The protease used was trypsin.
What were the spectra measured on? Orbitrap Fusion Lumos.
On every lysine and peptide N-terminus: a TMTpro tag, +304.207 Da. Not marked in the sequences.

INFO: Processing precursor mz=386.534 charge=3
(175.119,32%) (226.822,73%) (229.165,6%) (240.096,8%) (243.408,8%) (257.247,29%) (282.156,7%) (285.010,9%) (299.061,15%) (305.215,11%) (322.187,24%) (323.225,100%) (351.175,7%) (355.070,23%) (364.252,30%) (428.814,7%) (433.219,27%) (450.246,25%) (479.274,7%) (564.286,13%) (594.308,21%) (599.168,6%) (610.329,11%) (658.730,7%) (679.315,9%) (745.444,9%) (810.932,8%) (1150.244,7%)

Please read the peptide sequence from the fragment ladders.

At charge 3+, a precursor m/z of 386.534 gives a neutral mass of 1156.580 Da.

Reading from the C-terminal end, the y series starts at water plus a proton (19.018):
y1 175.119: +156.101 = R
y2 322.187: +147.068 = F
y3 450.246: +128.059 = Q
y4 564.286: +114.040 = N
y5 679.315: +115.029 = D
Gap between the last y ion and the whole peptide (MH+): 478.27 = maybe A + C, or S + S, after taking off the terminal +304.21; order not shown

Starting from a proton (1.007), the b series reads from the N-terminus:
b2 479.274: +478.267 = maybe A + C, or S + S, after taking off the terminal +304.21; order not shown
b3 594.308: +115.034 = D

So far the sequence reads <gap 478.267>DNQFR, with masses in place of the unread parts.

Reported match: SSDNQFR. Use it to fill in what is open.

[+304.2071]-SS accounts for the 478.267 gap (calc. 478.271).
Peptide mass: 1156.580 Da (calculated).

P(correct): 99%
Ion assignments:
| m/z | ion |
|---|---|
| 175.119 | y1 |
| 322.187 | y2 |
| 450.246 | y3 |
| 564.286 | y4 |
| 679.315 | y5 |
| 479.274 | b2 |
| 594.308 | b3 |
| 433.219 | y3-NH3 |
| 364.252 | a1 |
| 305.215 | tag ion |